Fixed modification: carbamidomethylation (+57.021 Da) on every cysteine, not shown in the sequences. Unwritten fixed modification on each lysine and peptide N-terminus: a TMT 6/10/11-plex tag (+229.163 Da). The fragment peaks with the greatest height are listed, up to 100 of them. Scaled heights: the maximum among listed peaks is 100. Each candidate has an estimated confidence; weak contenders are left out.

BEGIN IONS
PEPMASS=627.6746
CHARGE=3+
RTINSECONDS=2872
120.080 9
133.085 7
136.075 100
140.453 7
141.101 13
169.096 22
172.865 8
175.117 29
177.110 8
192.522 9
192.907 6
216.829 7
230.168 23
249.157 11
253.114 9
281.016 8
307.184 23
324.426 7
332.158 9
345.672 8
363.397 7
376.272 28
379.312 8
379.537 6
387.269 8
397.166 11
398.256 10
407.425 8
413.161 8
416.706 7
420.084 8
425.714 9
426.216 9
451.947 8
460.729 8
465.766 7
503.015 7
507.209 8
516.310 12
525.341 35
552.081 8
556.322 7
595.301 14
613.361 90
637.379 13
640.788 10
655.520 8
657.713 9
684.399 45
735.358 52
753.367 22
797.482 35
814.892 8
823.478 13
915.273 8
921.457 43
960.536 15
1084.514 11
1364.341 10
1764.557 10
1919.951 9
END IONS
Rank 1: S[Phospho]VVGTPAYLAPEVLR (confidence 0.99)
Modifications: phosphorylation on S1 | Formula: C80[13C]4H139N19[15N]O26P | Calculated mass: 1880.0012 Da | Precursor error: +0.4 ppm | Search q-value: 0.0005 | Order not shown by the fragments: G4-T5, P6-A7, V13-L14
Annotation:
Imm-Y 136.075
int(PA-CO) 141.101
int(PA) 169.096
y(1) 175.117
tag ion 230.168
y(5)++ 307.184
int(PAY) 332.158
y(3) 387.269
b(1) 397.166
b(2)-H3PO4 398.256
y(4) 516.310
b(3) 595.301
y(5) 613.361
y(6) 684.399
b(5)-H2O 735.358
b(5) 753.367
y(7) 797.482
b(7)-H3PO4 823.478
b(7) 921.457
y(8) 960.536
b(8) 1084.514

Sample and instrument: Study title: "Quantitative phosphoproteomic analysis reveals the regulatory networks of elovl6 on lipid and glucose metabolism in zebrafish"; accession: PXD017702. Species: Danio rerio. The sample: material: liver; extract: IMAC phosphopeptide enrichment; tmt mix: wild type and elovl6 knockout livers. Digest: trypsin. Measured on Q Exactive Plus (HCD).